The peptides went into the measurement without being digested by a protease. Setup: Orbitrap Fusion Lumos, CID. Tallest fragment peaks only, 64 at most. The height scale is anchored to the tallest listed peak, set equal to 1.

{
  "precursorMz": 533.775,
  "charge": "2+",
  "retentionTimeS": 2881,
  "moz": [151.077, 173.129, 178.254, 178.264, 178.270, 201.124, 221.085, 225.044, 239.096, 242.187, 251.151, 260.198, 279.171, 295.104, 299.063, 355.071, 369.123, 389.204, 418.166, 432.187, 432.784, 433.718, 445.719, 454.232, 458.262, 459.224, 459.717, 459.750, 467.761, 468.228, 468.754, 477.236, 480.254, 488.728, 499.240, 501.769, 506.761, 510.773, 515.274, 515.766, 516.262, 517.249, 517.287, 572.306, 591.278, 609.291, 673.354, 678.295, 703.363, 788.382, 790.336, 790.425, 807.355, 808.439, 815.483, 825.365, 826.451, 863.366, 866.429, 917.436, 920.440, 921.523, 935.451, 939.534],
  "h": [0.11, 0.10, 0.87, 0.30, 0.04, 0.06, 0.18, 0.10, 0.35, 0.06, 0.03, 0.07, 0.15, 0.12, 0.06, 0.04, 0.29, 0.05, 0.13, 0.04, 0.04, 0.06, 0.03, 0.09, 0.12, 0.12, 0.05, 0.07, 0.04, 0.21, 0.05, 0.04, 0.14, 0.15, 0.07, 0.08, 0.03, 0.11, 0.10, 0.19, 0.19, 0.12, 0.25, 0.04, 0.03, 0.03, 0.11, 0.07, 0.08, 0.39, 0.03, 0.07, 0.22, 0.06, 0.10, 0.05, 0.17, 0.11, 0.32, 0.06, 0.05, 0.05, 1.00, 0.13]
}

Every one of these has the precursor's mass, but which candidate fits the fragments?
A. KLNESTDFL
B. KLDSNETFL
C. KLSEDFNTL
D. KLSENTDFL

Which one? D, KLSENTDFL.

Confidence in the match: 99%
Fragment annotation: {"y2": 279.171, "y5": 609.291, "y7": 825.365, "b2": 242.187, "b4": 458.262, "b5": 572.306, "b6": 673.354, "b7": 788.382, "b8": 935.451, "b8++": 468.228, "y4-H2O": 477.236, "y5-H2O": 591.278, "y7-H2O": 807.355, "y8-H2O": 920.440, "b8-H2O": 917.436, "b8-H2O++": 459.224, "b8-NH3++": 459.717}